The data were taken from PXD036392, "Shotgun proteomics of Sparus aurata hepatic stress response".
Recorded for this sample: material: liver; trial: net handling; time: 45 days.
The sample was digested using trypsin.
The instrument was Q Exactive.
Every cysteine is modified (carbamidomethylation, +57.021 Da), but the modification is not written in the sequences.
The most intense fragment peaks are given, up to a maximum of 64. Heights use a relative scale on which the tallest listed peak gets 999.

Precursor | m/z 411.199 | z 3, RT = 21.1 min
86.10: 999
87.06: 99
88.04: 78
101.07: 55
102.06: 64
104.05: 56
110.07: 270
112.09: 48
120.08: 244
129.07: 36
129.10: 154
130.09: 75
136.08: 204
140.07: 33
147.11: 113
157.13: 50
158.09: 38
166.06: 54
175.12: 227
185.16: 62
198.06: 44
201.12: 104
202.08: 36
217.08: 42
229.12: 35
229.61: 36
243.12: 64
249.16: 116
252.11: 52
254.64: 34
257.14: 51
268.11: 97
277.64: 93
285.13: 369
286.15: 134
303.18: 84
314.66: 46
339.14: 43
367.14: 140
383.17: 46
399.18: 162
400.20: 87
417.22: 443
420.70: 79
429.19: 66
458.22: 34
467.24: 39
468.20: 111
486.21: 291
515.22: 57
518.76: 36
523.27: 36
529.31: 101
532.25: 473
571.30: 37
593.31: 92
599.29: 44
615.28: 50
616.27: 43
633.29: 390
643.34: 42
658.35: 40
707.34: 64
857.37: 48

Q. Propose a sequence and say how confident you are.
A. FHNSLTDNQR, firm, 99%

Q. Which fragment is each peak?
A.
- 86.10: imm L/I
- 87.06: imm N
- 88.04: imm D
- 101.07: imm Q
- 110.07: imm H
- 112.09: imm R-NH3
- 120.08: imm F
- 158.09: y1-NH3
- 175.12: y1
- 201.12: internal SL
- 202.08: internal NS
- 217.08: internal TD
- 252.11: internal HN
- 257.14: a2
- 285.13: b2
- 286.15: y2-NH3
- 303.18: y2
- 339.14: internal HNS
- 399.18: b3
- 400.20: y3-NH3
- 417.22: y3
- 458.22: a4
- 468.20: b4-H2O
- 486.21: b4
- 515.22: y4-NH3
- 532.25: y4
- 571.30: a5
- 599.29: b5
- 615.28: y5-H2O
- 616.27: y5-NH3
- 633.29: y5

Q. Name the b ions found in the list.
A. b2, b3, b4 and b5.